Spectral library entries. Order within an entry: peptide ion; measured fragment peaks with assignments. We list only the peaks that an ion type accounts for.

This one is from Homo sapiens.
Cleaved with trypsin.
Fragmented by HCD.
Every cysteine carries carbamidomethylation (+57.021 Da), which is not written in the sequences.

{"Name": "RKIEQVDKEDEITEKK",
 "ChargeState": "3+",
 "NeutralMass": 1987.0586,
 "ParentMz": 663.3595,
 "peaks": [[147.113,5138,"y1+"],[257.198,982,"y2-H2O+"],[275.208,7556,"y2+"],[377.732,1059,"b6++"],[404.251,1050,"y3+"],[499.296,3978,"b8++"],[505.298,3346,"y4+"],[527.332,3145,"b4+"],[554.816,1523,"b9-H2O++"],[560.299,1662,"y9++"],[563.818,3263,"b9++"],[618.385,1857,"y5+"],[621.328,5031,"b10++"],[655.386,3486,"b5+"],[657.361,5074,"precursor-H2O+++"],[685.854,1870,"b11++"],[726.465,1060,"a6+"],[742.389,3480,"b12++"],[747.426,3287,"y6+"],[754.458,4562,"b6+"],[848.442,1111,"b14-H2O++"],[857.442,8129,"b14++"],[862.446,5544,"y7+"],[869.490,9999,"b7+"],[921.489,1852,"b15++"],[991.492,9289,"y8+"],[1119.587,1815,"y9+"],[1234.605,2776,"y10+"]]}
Est. probability: 99%

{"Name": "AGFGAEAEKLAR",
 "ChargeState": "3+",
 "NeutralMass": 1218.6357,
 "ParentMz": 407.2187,
 "peaks": [[101.071,1636,"a2+"],[102.055,1366,"immonium E"],[112.087,519,"immonium R-NH3"],[120.081,9999,"immonium F"],[129.066,1730,"b2+"],[158.092,685,"y1-NH3+"],[173.092,857,"AE-CO internal"],[175.119,4548,"y1+"],[177.102,2007,"GF-CO internal"],[201.086,695,"AE internal"],[205.097,948,"GF internal"],[246.156,669,"y2+"],[258.108,565,"GAE internal"],[262.119,541,"GFG internal"],[359.240,1099,"y3+"],[487.335,1066,"y4+"],[616.378,992,"y5+"],[687.416,1242,"y6+"],[816.457,893,"y7+"],[944.516,640,"y9+"]]}
Est. probability: 99%

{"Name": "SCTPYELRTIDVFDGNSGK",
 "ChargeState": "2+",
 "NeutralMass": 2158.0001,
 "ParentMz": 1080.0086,
 "peaks": [[204.135,2686,"y2+"],[248.070,1417,"b2+"],[291.167,3739,"y3+"],[349.116,1331,"b3+"],[405.208,716,"y4+"],[445.203,692,"y5-NH3+"],[462.231,9999,"y5+"],[577.257,3877,"y6+"],[724.329,4427,"y7+"],[823.396,5998,"y8+"],[905.954,3248,"y16++"],[906.454,4178,"y16++ iso1"],[938.424,2029,"y9+"],[956.481,776,"y17++"],[956.975,1447,"y17++ iso1"],[1071.001,1533,"precursor-H2O++"],[1071.499,4050,"precursor-NH3++"],[1221.590,1418,"b10+"],[1336.621,9291,"b11+"],[1421.730,1870,"y13+"],[1435.686,2797,"b12+"],[1436.695,3562,"b12+ iso1"],[1554.771,1221,"a13+"],[1582.754,2571,"b13+"],[1583.752,2747,"b13+ iso1"],[1697.786,7629,"b14+"],[1698.790,8884,"b14+ iso1"],[1793.878,733,"y16-NH3+"],[1810.896,1673,"y16+"],[1811.888,2151,"y16+ iso1"],[1868.832,1970,"b16+"]]}
Est. probability: 99%

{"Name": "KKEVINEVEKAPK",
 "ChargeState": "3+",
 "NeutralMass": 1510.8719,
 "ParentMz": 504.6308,
 "peaks": [[102.055,1001,"immonium E"],[129.102,9999,"b2++"],[130.086,1303,"y1-NH3+"],[147.113,2798,"y1+"],[226.156,1834,"y2-H2O+"],[244.166,6059,"y2+"],[257.197,996,"b2+"],[315.203,2539,"y3+"],[336.207,2042,"y6++"],[391.723,1273,"y7-H2O++"],[421.244,1782,"b7++"],[443.299,2165,"y4+"],[457.753,1755,"y8++"],[485.309,1340,"b4+"],[498.632,1366,"precursor-H2O+++"],[498.957,9023,"precursor-NH3+++"],[514.292,1005,"y9++"],[554.331,1481,"y5-H2O+"],[563.827,1035,"y10++"],[572.340,7257,"y5+"],[598.394,1833,"b5+"],[619.348,1167,"y11-H2O++"],[625.860,986,"b11-H2O++"],[626.350,1041,"b11-NH3++"],[628.348,3404,"y11++"],[634.861,1212,"b11++"],[671.415,4293,"y6+"],[683.884,1019,"y12-NH3++"],[692.397,7227,"y12++"],[800.453,2038,"y7+"],[824.449,1107,"b7-NH3+"],[841.478,1959,"b7+"],[914.495,2495,"y8+"]]}
Est. probability: 99%

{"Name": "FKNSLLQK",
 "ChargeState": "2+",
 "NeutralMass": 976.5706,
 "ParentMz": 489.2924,
 "peaks": [[101.072,328,"immonium Q"],[120.081,2401,"immonium F"],[129.102,9999,"y1-H2O+"],[130.087,991,"y1-NH3+"],[147.113,1855,"y1+"],[242.151,287,"LQ internal"],[257.160,564,"y2-H2O+"],[258.145,1283,"y2-NH3+"],[275.171,854,"y2+"],[276.174,1306,"b2+"],[315.167,892,"NSL internal"],[388.256,798,"y3+"],[390.216,334,"b3+"],[407.250,413,"y7-NH3++"],[415.759,1955,"y7++"],[428.254,595,"NSLL internal"],[501.346,242,"y4+"],[588.375,1016,"y5+"],[590.329,386,"b5+"],[684.416,236,"y6-H2O+"],[685.393,823,"b6-H2O+"],[702.415,6035,"y6+"],[830.508,640,"y7+"]]}
Est. probability: 99%